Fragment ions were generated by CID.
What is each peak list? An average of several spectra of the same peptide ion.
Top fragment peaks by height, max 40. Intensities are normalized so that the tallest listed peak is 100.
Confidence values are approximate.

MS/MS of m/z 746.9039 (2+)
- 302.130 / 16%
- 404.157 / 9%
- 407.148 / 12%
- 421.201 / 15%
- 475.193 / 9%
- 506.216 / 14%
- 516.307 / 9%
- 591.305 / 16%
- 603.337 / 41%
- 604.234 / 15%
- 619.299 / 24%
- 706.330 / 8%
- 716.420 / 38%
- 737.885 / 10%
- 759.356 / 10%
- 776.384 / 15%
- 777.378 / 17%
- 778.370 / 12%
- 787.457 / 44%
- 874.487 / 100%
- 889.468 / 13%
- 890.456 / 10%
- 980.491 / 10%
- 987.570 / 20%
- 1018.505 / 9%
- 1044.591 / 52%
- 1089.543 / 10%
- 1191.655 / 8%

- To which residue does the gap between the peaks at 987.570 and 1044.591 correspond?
  The residue mass of glycine (G) is 57.021, which matches the gap of 57.021.

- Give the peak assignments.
  * 516.307 = y4
* 603.337 = y5 +S
* 716.420 = y6 +L
* 787.457 = y7 +A
* 874.487 = y8 +S
* 987.570 = y9 +L
* 1044.591 = y10 +G
* 1191.655 = y11 +F
* 302.130 = b3 +VSD
* 506.216 = b5 +FG
* 619.299 = b6 +L
* 706.330 = b7 +S
* 890.456 = b9 +AL
* 759.356 = b8-H2O
* 591.305 = a6
* 737.885 = precursor-H2O++
* 407.148 = SDFG internal

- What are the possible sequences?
  VSDFGLSALSQQIK (confidence 0.99)

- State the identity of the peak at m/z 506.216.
  m/z 506.216: b5, the first 5 residues (VSDFG), charge 1+.

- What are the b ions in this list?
  b3, b5, b6, b7 and b9.

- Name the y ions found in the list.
  y4, y5, y6, y7, y8, y9, y10 and y11.